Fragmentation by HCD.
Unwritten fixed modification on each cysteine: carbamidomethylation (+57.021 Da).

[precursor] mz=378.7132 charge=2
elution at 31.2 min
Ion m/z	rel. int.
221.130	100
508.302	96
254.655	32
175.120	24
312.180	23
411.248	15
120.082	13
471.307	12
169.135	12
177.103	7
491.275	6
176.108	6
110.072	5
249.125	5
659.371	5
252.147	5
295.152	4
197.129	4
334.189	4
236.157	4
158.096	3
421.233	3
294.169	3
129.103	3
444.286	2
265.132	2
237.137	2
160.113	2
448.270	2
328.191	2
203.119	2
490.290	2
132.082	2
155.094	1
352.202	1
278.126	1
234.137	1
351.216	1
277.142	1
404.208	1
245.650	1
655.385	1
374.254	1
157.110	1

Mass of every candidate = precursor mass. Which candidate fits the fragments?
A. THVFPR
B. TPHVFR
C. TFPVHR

The answer is C, TFPVHR.

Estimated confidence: 99%
Fragment ions: 221.130 (a2), 508.302 (y4), 254.655 (y4++), 175.120 (y1), 312.180 (y2), 411.248 (y3), 120.082 (F immonium), 169.135 (internal PV-CO), 491.275 (y4-NH3), 110.072 (H immonium), 249.125 (b2), 295.152 (y2-NH3), 197.129 (internal PV), 334.189 (internal PVH), 294.169 (y2-H2O), 237.137 (internal VH), 328.191 (y5++), 490.290 (y4-H2O), 157.110 (y1-H2O)